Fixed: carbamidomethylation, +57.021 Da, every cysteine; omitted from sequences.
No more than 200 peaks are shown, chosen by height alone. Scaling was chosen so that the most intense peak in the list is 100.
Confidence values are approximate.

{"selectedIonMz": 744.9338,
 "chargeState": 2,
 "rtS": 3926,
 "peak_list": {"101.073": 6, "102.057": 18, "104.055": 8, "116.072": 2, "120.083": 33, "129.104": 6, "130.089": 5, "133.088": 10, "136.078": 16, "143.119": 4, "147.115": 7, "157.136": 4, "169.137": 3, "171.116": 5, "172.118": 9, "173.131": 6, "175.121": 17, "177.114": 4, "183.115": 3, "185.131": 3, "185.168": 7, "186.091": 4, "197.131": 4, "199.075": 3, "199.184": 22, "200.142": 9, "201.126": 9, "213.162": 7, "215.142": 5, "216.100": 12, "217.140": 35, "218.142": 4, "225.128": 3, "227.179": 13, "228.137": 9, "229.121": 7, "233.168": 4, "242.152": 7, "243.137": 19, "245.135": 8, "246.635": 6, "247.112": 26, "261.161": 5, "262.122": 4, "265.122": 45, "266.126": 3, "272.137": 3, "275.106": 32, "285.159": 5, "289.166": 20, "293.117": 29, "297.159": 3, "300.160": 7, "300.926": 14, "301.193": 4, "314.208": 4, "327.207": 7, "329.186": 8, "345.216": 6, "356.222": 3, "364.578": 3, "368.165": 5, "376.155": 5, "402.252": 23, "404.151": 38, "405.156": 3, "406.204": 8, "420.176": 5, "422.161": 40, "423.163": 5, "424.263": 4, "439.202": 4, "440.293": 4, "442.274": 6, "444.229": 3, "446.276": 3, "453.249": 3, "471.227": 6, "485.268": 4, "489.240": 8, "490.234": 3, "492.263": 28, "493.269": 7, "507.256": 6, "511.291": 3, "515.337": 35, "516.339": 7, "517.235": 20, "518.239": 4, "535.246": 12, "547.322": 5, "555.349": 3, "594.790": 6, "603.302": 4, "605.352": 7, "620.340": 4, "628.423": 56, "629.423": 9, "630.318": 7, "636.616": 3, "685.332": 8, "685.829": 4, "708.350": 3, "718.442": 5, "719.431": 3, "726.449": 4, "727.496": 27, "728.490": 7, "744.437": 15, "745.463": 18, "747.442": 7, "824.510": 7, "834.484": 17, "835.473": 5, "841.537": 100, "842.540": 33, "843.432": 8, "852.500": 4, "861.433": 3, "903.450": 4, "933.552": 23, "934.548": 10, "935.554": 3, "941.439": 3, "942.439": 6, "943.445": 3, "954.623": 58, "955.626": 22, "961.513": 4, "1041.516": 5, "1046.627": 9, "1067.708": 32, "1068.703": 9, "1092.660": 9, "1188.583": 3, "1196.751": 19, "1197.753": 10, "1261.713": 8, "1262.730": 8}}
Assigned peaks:
y1: 175.121
y2: 289.166
y3: 402.252
y4: 515.337
y5: 628.423
y6: 727.496
y7: 841.537
y8: 954.623
y9: 1067.708
y10: 1196.751
b2: 293.117
b3: 422.161
b4: 535.246
y2-17: 272.137
y7-17: 824.510
b2-18: 275.106
b3-18: 404.151
b4-18: 517.235
b5-18: 630.318
b7-18: 843.432
a1: 102.057
a2: 265.122
int VL-28: 185.168
int LL-28: 199.184
int LN-28: 200.142
int VL: 213.162
int EL-28: 215.142
int EL-18: 225.128
int LL: 227.179
int LN: 228.137
int EL: 243.137
int LNV: 327.207
int ELL: 356.222
int YEL: 406.204
int LLNV: 440.293
imm(Y): 136.078
a2 iso1: 266.126
b3-18 iso1: 405.156
b3 iso1: 423.163
y4 iso1: 516.339
b4-18 iso1: 518.239
y5 iso1: 629.423
y7 iso1: 842.540
y8 iso1: 955.626
y9 iso1: 1068.703
y10 iso1: 1197.753
Peptide candidates: {"EYELLNVLLLNR": "99%"}
Formula: C68H113N17O20; Explained intensity: 58%; Backbone bonds with an ion: 10 of 11; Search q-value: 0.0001; Species: Brochothrix thermosphacta; Measured neutral mass: 1487.853 Da; Order taken from the database: E1-Y2

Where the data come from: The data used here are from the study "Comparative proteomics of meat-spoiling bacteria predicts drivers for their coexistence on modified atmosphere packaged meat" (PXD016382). Cleavage enzyme: trypsin. Acquisition details: instrument Q Exactive HF-X, fragmentation HCD.